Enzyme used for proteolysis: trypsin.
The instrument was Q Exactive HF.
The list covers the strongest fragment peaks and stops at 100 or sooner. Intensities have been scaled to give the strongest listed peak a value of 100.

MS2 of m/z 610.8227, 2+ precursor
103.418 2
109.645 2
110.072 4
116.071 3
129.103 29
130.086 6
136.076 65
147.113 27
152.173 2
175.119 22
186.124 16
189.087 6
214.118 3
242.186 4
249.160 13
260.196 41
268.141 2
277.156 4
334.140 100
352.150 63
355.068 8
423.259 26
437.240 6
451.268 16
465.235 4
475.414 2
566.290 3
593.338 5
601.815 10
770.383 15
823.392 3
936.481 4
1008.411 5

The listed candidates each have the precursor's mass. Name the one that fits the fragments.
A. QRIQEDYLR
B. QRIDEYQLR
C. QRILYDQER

QRIQEDYLR, listed as A.

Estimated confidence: very strong, 99%
Fragment ions: y1 175.119 | y3 451.268 | y4 566.290 | y6 823.392 | y7 936.481 | b6 770.383 | b2-NH3 268.141 | p-H2O++ 601.815 | immonium Y 136.076